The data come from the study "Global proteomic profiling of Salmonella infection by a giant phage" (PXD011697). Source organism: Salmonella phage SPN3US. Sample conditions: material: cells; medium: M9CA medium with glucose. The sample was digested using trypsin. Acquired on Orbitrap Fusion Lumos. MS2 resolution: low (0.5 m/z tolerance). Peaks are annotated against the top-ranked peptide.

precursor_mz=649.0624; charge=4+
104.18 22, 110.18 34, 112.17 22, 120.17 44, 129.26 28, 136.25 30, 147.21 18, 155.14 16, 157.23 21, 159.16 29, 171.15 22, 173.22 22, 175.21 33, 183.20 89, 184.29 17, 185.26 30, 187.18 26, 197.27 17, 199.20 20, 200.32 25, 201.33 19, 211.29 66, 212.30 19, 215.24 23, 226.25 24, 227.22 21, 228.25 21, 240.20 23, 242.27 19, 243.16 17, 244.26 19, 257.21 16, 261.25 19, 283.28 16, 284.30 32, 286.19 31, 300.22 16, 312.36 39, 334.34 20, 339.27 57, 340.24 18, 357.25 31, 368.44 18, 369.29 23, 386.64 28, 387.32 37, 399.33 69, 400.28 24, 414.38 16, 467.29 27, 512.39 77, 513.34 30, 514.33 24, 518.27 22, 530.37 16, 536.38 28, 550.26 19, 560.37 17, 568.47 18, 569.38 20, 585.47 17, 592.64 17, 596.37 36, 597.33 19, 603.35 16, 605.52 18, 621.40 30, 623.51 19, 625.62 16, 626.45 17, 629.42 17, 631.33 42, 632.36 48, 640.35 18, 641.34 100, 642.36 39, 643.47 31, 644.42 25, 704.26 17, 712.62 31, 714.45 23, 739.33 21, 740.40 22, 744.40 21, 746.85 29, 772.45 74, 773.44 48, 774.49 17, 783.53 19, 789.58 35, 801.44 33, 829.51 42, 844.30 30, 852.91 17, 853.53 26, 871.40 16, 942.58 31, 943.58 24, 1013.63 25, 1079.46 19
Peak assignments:
175.21,y1
312.36,y2
399.33,y3
200.32,y3^2
512.39,y4
641.34,y5
772.45,y6
871.40,y7
530.37,y9^2
712.62,y13^2
211.29,b2
339.27,b3
467.29,b4
596.37,b5
157.23,y1-18
112.17,a1
183.20,a2
104.18,imm. M
110.18,imm. H
159.16,imm. W
400.28,y3 M+1
513.34,y4 M+1
642.36,y5 M+1
Candidates:
1. [Delta:H(2)C(2)]-LAQQELC[Carbamidomethyl]DWHGLGTSVMEISHR (probable, 90%)
Mods: an acetaldehyde adduct on the N-terminus and carbamidomethylation on C7
Cleavages seen: 13 of 21
Precursor neutral mass: 2592.220 Da
Order taken from the database: L1-A2, L6-W9, H10-G13, T14-S15